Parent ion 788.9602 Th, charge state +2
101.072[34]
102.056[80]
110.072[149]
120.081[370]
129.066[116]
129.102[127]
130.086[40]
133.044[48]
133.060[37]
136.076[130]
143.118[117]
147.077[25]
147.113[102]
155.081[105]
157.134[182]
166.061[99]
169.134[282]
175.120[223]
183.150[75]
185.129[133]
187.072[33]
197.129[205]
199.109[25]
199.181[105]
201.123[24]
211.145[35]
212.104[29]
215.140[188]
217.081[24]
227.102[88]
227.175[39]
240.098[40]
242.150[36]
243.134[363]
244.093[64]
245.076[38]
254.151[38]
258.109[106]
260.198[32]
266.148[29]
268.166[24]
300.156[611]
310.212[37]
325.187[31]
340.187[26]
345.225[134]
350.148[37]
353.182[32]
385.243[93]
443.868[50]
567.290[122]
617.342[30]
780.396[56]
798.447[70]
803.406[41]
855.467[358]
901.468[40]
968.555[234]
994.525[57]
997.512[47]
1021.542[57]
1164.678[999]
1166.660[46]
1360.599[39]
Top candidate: IEGIPVLGPIQDVAR, 0.99
Molecular formula: C71H121N19O21
Cleavages seen: 8 of 14
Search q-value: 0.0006
From protein: Polysaccharide biosynthesis protein CapD-like domain-containing protein (HMPREF9195_01927, A0AA87NP98)
Residues: 52-66
Assignments:
imm. Q	101.072
imm. E	102.056
internal GP	155.081
internal PV-CO	169.134
y(1)	175.120
internal IP-CO	183.150
internal EG	187.072
internal PV	197.129
internal IP	211.145
a(2)	215.140
internal IQ	242.150
b(2)	243.134
internal QD	244.093
internal GIP	268.166
b(3)	300.156
internal IPV	310.212
y(3)	345.225
y(7)	798.447
y(8)	855.467
y(9)	968.555
y(11)	1164.678

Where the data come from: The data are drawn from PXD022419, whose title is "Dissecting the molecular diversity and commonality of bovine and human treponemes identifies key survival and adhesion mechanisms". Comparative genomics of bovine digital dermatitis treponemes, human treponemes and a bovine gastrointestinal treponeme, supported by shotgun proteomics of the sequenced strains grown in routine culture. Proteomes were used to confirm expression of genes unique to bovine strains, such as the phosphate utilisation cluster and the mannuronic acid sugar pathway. Sample conditions: material: cell pellet. Digestion was done with trypsin. Acquisition instrument: Q Exactive.